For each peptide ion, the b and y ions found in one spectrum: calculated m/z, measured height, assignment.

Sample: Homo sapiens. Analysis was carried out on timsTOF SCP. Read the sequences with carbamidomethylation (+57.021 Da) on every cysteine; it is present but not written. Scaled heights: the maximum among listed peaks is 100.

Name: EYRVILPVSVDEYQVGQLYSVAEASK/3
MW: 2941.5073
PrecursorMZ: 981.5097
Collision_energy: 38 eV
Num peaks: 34
305.1819 5 y3
434.2245 37 y4
449.2143 47 b3
485.7896 54 b8^2+
505.2617 86 y5
529.3057 59 b9^2+
548.2877 75 y10^2+
604.3301 40 y6
626.3326 45 y12^2+
661.3668 38 b5
690.3619 47 y13^2+
691.3621 50 y7
700.8746 46 b12^2+
771.8936 47 y14^2+
774.4509 34 b6
782.4063 88 b13^2+
836.4149 63 y15^2+
846.4356 75 b14^2+
854.4254 49 y8
871.5036 35 b7
895.9698 100 b15^2+
924.4805 42 b16^2+
967.5095 42 y9
970.5720 29 b8
988.5098 28 b17^2+
1045.0519 47 b18^2+
1095.5681 10 y10
1152.5895 22 y11
1156.6725 5 b10
1219.6338 33 b21^2+
1251.6580 26 y12
1271.6995 32 b11
1379.7166 37 y13
1563.8053 61 b13

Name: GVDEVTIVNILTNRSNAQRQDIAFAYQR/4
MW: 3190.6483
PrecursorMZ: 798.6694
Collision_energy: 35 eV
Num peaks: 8
272.1241 53 b3
401.1667 57 b4
466.2408 64 y3
500.2351 100 b5
556.2802 34 y9^2+
601.2828 32 b6
714.3668 30 b7
868.4676 38 y7

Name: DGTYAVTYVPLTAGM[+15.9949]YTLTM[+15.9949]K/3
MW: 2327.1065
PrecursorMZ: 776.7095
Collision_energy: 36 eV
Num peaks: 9
395.1959 67 y3
607.2722 58 b6
679.8384 77 y12^2+
871.3832 100 b8
970.4517 69 b9
976.4478 8 y8
1028.0125 32 y18^2+
1047.4850 37 y9
1148.5326 42 y10